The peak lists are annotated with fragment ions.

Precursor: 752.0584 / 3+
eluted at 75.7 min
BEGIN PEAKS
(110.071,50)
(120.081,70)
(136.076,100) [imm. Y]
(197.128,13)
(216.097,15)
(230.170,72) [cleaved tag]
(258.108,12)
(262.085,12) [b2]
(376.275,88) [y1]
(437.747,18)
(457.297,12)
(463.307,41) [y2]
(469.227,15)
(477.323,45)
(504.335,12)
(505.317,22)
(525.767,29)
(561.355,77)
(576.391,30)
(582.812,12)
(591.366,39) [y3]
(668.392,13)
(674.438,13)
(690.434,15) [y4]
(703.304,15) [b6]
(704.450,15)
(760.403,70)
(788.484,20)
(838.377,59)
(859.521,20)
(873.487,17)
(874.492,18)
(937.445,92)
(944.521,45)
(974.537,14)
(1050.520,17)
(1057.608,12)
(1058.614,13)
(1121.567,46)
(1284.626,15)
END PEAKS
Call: NM[Oxidation]AEQIIQEIYSQVQSK[TMT6plex] [90%]
PTMs: oxidation on M2 and a TMT 6/10/11-plex tag on K17 | Molecular formula: C94[13C]4H161N24[15N]O33S | Theoretical neutral mass: 2253.1514 Da | Backbone bonds with an ion: 6 of 16 | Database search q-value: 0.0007 | Observed mass: 2253.153 Da | Stretches of unproven order: N1-M2, A3-I6, I7-Q13

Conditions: Derived from Mus musculus. Proteolysis was carried out with trypsin. Measured on Orbitrap Exploris 240 (HCD).